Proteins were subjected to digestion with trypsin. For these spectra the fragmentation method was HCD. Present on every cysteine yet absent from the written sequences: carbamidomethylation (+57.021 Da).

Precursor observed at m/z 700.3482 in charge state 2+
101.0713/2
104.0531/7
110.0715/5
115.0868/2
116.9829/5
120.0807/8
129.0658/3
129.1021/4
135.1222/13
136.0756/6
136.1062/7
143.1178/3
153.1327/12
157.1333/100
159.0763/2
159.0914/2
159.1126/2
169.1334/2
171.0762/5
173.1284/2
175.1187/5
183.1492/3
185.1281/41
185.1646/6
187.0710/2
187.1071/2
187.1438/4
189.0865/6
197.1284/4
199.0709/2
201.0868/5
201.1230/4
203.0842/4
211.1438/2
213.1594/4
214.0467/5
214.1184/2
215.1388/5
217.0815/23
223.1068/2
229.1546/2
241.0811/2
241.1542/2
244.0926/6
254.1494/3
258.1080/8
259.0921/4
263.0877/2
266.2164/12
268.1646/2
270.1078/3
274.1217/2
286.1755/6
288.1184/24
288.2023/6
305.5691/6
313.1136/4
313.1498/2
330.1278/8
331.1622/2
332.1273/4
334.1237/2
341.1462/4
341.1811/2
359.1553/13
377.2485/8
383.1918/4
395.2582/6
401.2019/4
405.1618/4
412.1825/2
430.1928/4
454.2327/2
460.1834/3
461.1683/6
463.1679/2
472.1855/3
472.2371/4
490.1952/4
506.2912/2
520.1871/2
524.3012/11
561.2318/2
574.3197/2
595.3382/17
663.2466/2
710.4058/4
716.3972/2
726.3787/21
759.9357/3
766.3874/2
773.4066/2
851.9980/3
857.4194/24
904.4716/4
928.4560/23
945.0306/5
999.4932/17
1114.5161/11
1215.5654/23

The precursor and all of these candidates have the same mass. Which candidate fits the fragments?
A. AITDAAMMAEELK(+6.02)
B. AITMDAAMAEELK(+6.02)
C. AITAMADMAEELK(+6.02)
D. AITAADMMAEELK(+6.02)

It is A, AITDAAMMAEELK(+6.02).

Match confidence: confident
Fragment assignments: imm(M) at 104.0531, y1-H2O at 135.1222, y1-NH3 at 136.1062, y1 at 153.1327, a2 at 157.1333, int(DA-CO) at 159.0763, b2 at 185.1281, int(DA) at 187.0710, int(IT-CO) at 187.1438, int(TD-CO) at 189.0865, int(IT-H2O) at 197.1284, int(TD-H2O) at 199.0709, int(AE) at 201.0868, int(AM) at 203.0842, int(IT) at 215.1388, int(TD) at 217.0815, int(EE-H2O) at 241.0811, int(DAA) at 258.1080, int(EE) at 259.0921, int(MM) at 263.0877, y2 at 266.2164, b3-H2O at 268.1646, int(TDA-H2O) at 270.1078, int(AAM) at 274.1217, b3 at 286.1755, int(TDA) at 288.1184, int(AEE) at 330.1278, int(MAE) at 332.1273, int(AMM) at 334.1237, int(TDAA) at 359.1553, y3-H2O at 377.2485, b4-H2O at 383.1918, y3 at 395.2582, b4 at 401.2019, int(AAMM) at 405.1618, b5-H2O at 454.2327, int(MAEE) at 461.1683, int(MMAE) at 463.1679, b5 at 472.2371, y4-H2O at 506.2912, y4 at 524.3012, y5 at 595.3382, y6 at 726.3787, y7 at 857.4194, y8 at 928.4560, y9 at 999.4932, y10 at 1114.5161, y11 at 1215.5654